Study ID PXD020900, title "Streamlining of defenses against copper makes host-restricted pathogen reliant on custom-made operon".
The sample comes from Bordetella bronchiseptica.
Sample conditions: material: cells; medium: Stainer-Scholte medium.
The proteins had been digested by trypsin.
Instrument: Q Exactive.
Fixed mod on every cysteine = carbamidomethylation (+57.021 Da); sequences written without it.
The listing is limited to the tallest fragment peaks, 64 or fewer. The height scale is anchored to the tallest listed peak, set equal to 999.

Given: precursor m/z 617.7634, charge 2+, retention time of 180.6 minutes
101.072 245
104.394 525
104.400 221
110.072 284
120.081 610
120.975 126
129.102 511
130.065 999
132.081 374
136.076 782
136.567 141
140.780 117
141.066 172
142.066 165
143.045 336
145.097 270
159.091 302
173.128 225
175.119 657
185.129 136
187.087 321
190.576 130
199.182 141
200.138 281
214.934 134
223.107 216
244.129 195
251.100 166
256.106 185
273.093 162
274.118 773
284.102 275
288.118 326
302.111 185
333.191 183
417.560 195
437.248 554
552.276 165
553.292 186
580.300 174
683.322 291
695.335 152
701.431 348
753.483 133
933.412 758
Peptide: DWSYMDVYR (99%)
Calculated mass: 1233.5125 Da | Precursor error: -0.2 ppm | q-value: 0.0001 | Neutral mass: 1233.512 Da
Fragment ions:
175.119	y1
437.248	y3
552.276	y4
683.322	y5
933.412	y7
302.111	b2
284.102	b2-H2O
274.118	a2
136.076	Imm-Y
159.091	Imm-W